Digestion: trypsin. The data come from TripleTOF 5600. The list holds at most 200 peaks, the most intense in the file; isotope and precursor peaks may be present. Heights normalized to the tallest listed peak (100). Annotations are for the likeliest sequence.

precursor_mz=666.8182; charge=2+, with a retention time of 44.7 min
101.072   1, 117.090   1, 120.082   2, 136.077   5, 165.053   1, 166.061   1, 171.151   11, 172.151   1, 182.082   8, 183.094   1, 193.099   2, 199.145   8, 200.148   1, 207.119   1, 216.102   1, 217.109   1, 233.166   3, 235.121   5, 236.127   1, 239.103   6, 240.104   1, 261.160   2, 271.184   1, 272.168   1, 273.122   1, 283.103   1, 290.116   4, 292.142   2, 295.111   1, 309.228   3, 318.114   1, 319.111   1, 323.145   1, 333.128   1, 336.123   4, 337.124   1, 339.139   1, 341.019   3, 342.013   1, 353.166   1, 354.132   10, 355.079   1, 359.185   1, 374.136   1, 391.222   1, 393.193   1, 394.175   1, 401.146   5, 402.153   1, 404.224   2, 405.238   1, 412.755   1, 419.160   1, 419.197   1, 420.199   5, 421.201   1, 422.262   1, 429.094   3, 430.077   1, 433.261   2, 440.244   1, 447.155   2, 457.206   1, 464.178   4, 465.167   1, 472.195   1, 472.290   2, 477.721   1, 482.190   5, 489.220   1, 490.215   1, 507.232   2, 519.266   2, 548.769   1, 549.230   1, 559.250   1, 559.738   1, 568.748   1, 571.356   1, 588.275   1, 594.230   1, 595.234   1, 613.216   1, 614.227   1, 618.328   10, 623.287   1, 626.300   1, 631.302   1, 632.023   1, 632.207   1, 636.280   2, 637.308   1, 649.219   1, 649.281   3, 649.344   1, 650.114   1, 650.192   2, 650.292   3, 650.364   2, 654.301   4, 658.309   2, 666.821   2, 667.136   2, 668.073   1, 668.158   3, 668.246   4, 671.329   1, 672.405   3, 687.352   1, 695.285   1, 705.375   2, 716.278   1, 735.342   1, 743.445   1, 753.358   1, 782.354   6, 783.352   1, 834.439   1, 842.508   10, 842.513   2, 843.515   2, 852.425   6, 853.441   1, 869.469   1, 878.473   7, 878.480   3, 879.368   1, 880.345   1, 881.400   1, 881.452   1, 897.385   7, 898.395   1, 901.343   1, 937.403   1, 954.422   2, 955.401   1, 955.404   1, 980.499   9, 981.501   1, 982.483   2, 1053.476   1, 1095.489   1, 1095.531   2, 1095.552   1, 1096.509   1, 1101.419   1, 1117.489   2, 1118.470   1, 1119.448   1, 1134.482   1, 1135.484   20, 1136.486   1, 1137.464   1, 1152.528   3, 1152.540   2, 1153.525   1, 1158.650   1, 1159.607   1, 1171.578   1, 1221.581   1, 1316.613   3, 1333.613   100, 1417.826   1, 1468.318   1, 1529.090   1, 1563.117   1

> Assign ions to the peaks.
182.082 is y1 +Y, 239.103 is y2 +G, 1134.482 is y10, 199.145 is b2 +VV, 433.261 is b4 +PH, 618.328 is b6 +GQ, 705.375 is b7 +S, 852.425 is b8 +F, 980.499 is b9 +Q, 336.123 is y3-NH3, 464.178 is y4-NH3, 1117.489 is y10-NH3, 559.250 is y10-NH3 2+, 687.352 is b7-H2O, 834.439 is b8-H2O, 171.151 is a2, 658.309 is precursor-NH3 2+, 666.821 is precursor 2+, 273.122 is internal-GQS, 292.142 is internal-PHG, 323.145 is internal-HGQ, 420.199 is internal-PHGQ, 507.232 is internal-PHGQS, 654.301 is internal-PHGQSF, 101.072 is immonium Q, 120.082 is immonium F, 136.077 is immonium Y, 200.148 is b2 iso1, 240.104 is y2 iso1, 337.124 is y3-NH3 iso1, 421.201 is internal-PHGQ iso1, 981.501 is b9 iso1

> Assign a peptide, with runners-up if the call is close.
1. VVPHGQSFQNGY [firm]